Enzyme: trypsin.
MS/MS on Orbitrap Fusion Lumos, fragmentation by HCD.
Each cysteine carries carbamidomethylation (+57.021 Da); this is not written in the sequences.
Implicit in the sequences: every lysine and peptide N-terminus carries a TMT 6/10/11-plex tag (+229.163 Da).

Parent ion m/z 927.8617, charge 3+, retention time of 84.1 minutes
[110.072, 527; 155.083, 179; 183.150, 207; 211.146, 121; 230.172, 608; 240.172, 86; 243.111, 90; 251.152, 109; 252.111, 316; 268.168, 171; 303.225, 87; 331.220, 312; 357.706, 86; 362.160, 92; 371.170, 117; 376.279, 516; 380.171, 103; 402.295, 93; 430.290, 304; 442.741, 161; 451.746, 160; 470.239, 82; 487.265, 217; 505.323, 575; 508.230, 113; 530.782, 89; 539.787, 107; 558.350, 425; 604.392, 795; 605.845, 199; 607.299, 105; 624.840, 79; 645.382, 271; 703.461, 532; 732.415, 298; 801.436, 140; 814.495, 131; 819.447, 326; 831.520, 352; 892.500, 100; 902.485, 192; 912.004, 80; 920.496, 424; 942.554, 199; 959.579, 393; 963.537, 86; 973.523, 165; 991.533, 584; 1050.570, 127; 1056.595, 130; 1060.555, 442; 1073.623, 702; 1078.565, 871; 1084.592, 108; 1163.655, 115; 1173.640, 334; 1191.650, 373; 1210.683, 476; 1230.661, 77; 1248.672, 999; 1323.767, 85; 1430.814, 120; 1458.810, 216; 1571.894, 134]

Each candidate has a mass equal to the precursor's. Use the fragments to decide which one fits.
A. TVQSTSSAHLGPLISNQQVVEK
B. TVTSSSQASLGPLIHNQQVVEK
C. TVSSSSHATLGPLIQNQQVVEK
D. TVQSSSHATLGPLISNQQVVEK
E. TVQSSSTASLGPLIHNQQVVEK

Pick E, TVQSSSTASLGPLIHNQQVVEK.

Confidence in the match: 99%
Annotation:
- imm(H), 110.072
- int. GP, 155.083
- int. PL-CO, 183.150
- int. PL, 211.146
- cleaved tag, 230.172
- int. NQ, 243.111
- int. IH, 251.152
- int. HN, 252.111
- int. LGP, 268.168
- a1, 303.225
- b1, 331.220
- int. NQQ, 371.170
- y1, 376.279
- int. HNQ, 380.171
- a2, 402.295
- b2, 430.290
- int. NQQV, 470.239
- y2, 505.323
- int. HNQQ, 508.230
- b3, 558.350
- y3, 604.392
- y8(2+), 605.845
- b4, 645.382
- y4, 703.461
- b5, 732.415
- b6-H2O, 801.436
- y5-NH3, 814.495
- b6, 819.447
- y5, 831.520
- a7, 892.500
- b7-H2O, 902.485
- b16(2+), 912.004
- b7, 920.496
- y6-NH3, 942.554
- y6, 959.579
- a8, 963.537
- b8-H2O, 973.523
- b8, 991.533
- a9, 1050.570
- y7-NH3, 1056.595
- b9-H2O, 1060.555
- y7, 1073.623
- b9, 1078.565
- a10, 1163.655
- b10-H2O, 1173.640
- b10, 1191.650
- y8, 1210.683
- b11-H2O, 1230.661
- b11, 1248.672
- y9, 1323.767
- a13, 1430.814
- b13, 1458.810
- b14, 1571.894